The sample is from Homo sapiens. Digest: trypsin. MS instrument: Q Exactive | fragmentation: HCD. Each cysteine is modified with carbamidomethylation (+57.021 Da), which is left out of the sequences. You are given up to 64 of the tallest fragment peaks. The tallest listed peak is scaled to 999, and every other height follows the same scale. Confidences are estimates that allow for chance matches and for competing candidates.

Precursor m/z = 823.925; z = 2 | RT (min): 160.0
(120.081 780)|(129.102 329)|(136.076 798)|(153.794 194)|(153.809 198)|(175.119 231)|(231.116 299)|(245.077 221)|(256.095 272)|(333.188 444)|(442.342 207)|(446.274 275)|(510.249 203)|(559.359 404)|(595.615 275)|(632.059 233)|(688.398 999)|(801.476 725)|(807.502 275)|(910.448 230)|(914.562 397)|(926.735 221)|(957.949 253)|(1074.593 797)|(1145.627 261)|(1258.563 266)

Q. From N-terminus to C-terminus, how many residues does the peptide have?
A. 15 residues in total.

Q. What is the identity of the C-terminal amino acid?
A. Arginine, R.

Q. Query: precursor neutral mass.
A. The expression (m/z − 1.00728) × 2 evaluates to 1645.835 Da.

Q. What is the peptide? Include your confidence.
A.
#1 VGTDEACLIEILASR, very strong

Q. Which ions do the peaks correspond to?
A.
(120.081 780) ?|(129.102 329) a2|(136.076 798) ?|(153.794 194) ?|(153.809 198) ?|(175.119 231) y1|(231.116 299) ?|(245.077 221) int DE|(256.095 272) ?|(333.188 444) y3|(442.342 207) ?|(446.274 275) y4|(510.249 203) ?|(559.359 404) y5|(595.615 275) ?|(632.059 233) ?|(688.398 999) y6|(801.476 725) y7|(807.502 275) ?|(910.448 230) ?|(914.562 397) y8|(926.735 221) ?|(957.949 253) ?|(1074.593 797) y9|(1145.627 261) y10|(1258.563 266) ?

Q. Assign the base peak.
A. The m/z 688.398 peak is y6, meaning the last 6 residues (EILASR), charge 1+.

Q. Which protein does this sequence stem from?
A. Annexin A11 (ANXA11, P50995), residues 288 to 302.

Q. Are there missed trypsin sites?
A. The peptide contains none.